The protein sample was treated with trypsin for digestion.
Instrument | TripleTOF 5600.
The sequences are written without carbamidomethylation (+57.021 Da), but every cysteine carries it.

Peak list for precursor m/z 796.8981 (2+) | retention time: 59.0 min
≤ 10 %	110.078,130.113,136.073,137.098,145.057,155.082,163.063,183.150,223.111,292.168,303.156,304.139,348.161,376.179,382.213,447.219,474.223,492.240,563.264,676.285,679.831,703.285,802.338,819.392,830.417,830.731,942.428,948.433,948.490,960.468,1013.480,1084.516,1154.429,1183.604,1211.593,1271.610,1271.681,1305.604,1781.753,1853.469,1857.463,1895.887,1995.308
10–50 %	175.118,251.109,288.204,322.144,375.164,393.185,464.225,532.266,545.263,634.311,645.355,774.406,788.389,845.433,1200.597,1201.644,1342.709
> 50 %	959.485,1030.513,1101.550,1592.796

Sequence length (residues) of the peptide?
15 residues long.

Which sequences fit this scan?
  SYAAVAANAEIEDLR: 99%

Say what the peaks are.
Y immonium	136.073
y1	175.118
a2	223.111
y2	288.204
b3	322.144
b4-H2O	375.164
b5	492.240
y4	532.266
b6-H2O	545.263
b7	634.311
y5	645.355
y6	774.406
parent-NH3^2+	788.389
b9	819.392
y7	845.433
b10	948.433
y8	959.485
y9-NH3	1013.480
y9	1030.513
y10-NH3	1084.516
y10	1101.550
y11-NH3	1183.604
y12	1271.681
b13	1305.604
y13	1342.709
parent	1592.796